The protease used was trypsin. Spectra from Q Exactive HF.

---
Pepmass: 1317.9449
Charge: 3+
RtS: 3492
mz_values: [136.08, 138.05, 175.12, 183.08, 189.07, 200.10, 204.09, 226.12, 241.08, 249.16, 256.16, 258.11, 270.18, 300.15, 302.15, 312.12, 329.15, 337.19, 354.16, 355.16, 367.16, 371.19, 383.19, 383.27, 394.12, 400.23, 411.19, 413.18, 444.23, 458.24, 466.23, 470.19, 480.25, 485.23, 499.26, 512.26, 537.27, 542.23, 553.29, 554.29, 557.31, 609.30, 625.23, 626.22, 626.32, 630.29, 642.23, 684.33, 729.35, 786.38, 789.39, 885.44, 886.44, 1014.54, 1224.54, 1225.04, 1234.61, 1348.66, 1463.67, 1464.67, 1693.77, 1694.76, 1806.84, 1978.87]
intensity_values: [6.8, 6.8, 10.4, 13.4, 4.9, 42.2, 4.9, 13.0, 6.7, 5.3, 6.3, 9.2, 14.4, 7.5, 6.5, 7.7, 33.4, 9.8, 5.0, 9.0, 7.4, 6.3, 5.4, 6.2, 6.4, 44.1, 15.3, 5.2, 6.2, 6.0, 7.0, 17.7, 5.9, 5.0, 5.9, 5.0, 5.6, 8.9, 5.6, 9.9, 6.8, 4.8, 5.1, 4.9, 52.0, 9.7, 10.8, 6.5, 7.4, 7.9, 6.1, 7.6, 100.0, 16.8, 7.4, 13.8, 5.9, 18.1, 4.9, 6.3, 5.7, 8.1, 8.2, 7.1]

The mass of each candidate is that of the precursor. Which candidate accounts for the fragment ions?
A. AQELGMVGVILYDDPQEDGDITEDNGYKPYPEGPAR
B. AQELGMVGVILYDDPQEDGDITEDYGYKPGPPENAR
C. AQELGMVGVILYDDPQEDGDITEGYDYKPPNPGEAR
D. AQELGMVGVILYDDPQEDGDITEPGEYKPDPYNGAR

Answer: A (AQELGMVGVILYDDPQEDGDITEDNGYKPYPEGPAR). Matches (b and y ions) = 19 for A, 13 for B, 12 for C and 12 for D.

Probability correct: 99%
Ions assigned:
175.12 → y1
400.23 → y4
626.32 → y6
789.39 → y7
886.44 → y8
1014.54 → y9
1234.61 → y11
1348.66 → y12
1463.67 → y13
1693.77 → y15
1806.84 → y16
1224.54 → y22 2+
200.10 → b2
329.15 → b3
499.26 → b5
630.29 → b6
729.35 → b7
786.38 → b8
885.44 → b9
609.30 → y6-NH3
183.08 → b2-NH3
312.12 → b3-NH3
189.07 → internal GM
226.12 → internal PQ
256.16 → internal VGV
258.11 → internal QE
270.18 → internal GVI
300.15 → internal ELG
302.15 → internal LGM
355.16 → internal PQE
383.27 → internal GVIL
394.12 → internal YDD
470.19 → internal DPQE
642.23 → internal PQEDGD
136.08 → Y immonium
1225.04 → y22 2+ 13C
1464.67 → y13 13C